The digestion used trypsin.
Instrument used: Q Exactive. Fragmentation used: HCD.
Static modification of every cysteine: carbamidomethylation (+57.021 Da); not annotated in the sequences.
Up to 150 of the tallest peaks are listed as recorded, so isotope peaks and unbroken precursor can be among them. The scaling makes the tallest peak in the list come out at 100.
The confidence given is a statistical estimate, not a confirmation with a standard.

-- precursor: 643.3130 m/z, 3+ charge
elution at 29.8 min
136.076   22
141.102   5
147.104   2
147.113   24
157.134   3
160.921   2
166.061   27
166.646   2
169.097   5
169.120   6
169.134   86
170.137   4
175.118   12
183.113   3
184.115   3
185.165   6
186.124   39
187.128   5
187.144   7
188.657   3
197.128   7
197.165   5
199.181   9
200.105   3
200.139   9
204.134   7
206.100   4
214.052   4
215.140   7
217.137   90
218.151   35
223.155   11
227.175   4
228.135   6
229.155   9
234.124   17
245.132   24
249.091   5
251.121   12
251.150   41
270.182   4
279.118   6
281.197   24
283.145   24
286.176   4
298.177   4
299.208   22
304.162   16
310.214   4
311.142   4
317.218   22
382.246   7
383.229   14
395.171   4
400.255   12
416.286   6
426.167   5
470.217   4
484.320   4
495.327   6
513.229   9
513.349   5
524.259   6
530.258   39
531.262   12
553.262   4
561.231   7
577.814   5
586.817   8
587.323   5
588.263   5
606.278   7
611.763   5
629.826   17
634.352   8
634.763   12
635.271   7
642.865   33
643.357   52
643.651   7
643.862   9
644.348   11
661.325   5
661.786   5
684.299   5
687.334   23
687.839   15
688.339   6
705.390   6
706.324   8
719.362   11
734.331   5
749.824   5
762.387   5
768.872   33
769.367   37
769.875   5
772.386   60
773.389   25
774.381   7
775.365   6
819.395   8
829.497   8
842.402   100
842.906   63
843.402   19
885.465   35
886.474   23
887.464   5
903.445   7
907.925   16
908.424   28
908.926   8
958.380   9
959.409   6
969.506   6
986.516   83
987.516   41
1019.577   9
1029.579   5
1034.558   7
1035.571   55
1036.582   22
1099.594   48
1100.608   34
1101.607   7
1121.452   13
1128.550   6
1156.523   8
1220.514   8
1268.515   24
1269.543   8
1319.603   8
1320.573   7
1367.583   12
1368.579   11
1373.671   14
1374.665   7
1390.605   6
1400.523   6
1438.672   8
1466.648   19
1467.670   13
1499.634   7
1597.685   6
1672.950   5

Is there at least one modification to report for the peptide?
Nope.

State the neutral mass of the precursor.
That works out to 1926.917 Da: (m/z − 1.00728) × 3.

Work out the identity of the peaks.
y1 +K: 147.11
y2 +A: 218.15
y3 +V: 317.22
y4 +V: 416.29
y7 +RQE: 829.50
y9 +AE: 1029.58
y11²⁺ +ND: 629.83
y12 +D: 1373.67
y12²⁺: 687.33
y13²⁺ +Y: 768.87
y14²⁺ +F: 842.40
y15²⁺ +M: 907.93
b2 +IM: 245.13
y2-H2O: 200.14
a2: 217.14
internal VVA: 270.18
internal FYD: 426.17
Imm-Y: 136.08
y12²⁺ M+1: 687.84
y12²⁺ M+2: 688.34
y13²⁺ M+1: 769.37
y13²⁺ M+2: 769.88
y14²⁺ M+1: 842.91
y14²⁺ M+2: 843.40
y15²⁺ M+1: 908.42
y15²⁺ M+2: 908.93
y12 M+1: 1374.67

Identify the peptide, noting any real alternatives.
IMFYDNDAERQEVVAK
Chance of being right: 99%
Likely interfering peptide: GKLTIEIPEER, charge 2, m/z 642.86; its peaks: y1 175.12, b2 186.12, b3 299.21, y2 304.16, b4 400.26, y4 530.26, y6 772.39, y7 885.47, y8 986.52